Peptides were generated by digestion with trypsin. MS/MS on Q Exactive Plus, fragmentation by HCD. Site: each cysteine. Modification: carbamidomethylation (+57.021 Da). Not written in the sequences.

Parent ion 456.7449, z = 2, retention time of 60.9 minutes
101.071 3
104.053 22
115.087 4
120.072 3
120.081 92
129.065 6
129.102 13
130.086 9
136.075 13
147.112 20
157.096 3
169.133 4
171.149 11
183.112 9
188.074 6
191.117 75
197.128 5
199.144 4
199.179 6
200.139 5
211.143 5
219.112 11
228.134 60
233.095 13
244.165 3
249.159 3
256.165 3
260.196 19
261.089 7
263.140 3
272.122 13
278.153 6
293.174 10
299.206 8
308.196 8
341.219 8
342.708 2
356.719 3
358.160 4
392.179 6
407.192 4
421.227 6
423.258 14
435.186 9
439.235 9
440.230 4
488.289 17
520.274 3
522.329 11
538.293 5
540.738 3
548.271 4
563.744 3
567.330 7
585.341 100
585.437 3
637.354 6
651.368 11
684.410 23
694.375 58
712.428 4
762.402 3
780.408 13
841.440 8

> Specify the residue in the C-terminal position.
Lysine, i.e. K.

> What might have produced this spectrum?
AFGDVYLK 0.99

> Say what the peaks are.
- 120.081: F immonium
- 129.102: y1-H2O
- 130.086: y1-NH3
- 136.075: Y immonium
- 147.112: y1
- 191.117: a2
- 219.112: b2
- 260.196: y2
- 263.140: int(VY)
- 272.122: int(GDV)
- 421.227: y7 2+
- 423.258: y3
- 435.186: int(GDVY)
- 522.329: y4
- 637.354: y5
- 694.375: y6
- 841.440: y7
Apparently also in the isolation window: AGVVPPLMK, 2+, precursor 456.27. Ions: b2 129.065, b3 228.134, y2 278.153, y4 488.289, y5 585.341, y6 684.410